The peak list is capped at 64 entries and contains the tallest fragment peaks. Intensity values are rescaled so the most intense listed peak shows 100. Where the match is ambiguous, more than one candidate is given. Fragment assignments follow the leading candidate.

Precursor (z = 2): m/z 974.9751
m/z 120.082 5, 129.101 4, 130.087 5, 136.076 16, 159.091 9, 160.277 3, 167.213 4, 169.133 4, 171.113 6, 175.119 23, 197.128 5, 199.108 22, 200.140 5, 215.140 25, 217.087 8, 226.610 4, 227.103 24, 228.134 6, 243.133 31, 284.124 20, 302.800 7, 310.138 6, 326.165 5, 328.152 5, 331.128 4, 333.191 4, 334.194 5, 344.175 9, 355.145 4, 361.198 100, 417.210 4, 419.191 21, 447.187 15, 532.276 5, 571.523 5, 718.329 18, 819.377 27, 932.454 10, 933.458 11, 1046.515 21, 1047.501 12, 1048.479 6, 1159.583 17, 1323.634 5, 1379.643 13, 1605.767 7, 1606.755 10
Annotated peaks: {"y1 +R": 175.119, "y2 +W": 361.198, "y6": 718.329, "y7 +T": 819.377, "y8 +L": 932.454, "y9 +N": 1046.515, "y10 +L": 1159.583, "y12 +GY": 1379.643, "y14 +PE": 1605.767, "b2 +IE": 243.133, "b3 +T": 344.175, "b3-H2O": 326.165, "a2": 215.140, "int TP-CO": 171.113, "int TP": 199.108, "int LN-CO": 200.140, "int PE": 227.103, "int LN": 228.134, "int PEG": 284.124, "int ETP-H2O": 310.138, "int ETP": 328.152, "int PEGY": 447.187, "immonium Y": 136.076, "immonium W": 159.091, "y8+i": 933.458}
Match: IETPEGYLNLTGNADWR
Estimated confidence: 99%
Could also be: none in contention
PTMs: none | Precursor mass error: +1.5 ppm | Share of listed intensity explained: 77% | Bonds covered: 10 of 16 | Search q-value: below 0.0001 | Protein: Exported protein (PMI3391, B4F292) | Residues: 934-950 | Taxon: Proteus mirabilis | Measured neutral mass: 1947.936 Da | Stretches of unproven order: I1-E2, P4-E5, G6-Y7, G12-D15

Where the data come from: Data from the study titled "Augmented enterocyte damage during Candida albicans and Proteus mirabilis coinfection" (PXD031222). The study's record names Candida albicans and Proteus mirabilis HI4320. Experimental condition: strain: HI4320; medium: KBM cell culture medium; treatment: none (unconditioned medium); time: 5 h. Proteins were proteolysed with trypsin. Instrument = Q Exactive HF.